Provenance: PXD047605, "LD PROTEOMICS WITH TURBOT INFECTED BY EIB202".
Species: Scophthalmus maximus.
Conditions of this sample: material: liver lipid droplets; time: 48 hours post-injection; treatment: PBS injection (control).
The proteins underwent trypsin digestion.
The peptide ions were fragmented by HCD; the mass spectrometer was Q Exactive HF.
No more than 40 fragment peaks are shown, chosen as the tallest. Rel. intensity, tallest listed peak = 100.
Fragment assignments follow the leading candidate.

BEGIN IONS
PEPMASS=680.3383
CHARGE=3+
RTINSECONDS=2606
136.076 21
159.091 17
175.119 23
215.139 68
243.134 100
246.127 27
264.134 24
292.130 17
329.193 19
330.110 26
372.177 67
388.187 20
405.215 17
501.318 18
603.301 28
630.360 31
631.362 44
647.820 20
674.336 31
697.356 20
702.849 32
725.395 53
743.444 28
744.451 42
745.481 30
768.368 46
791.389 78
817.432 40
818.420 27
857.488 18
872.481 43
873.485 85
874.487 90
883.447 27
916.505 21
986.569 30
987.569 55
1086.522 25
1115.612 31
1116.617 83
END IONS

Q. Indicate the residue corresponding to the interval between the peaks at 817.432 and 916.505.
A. A gap of 99.073 fits valine (V), residue mass 99.068.

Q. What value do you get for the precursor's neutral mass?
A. Neutral mass = 3 × (m/z − 1.00728) = 2037.993 Da.

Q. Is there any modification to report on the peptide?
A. No, nothing to report.

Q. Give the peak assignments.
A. 768.368 [y15++] | 817.432 [y7+] | 702.849 [y14++] | 674.336 [y13++] | 603.301 [y5+] | 264.134 [a2+] | 175.119 [y1+] | 916.505 [y8+] | 136.076 [Imm-Y] | 388.187 [b3-NH3+] | 405.215 [b3+] | 292.130 [b2+]

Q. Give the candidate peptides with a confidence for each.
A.
* QYLVMGASGSEVTLSHGFR - almost certain
Probable co-eluting peptide: LEEIEIEVVQR (2+), giving 243.134 [b2+] | 372.177 [b3+] | 501.318 [y4+] | 630.360 [y5+] | 743.444 [y6+] | 872.481 [y7+]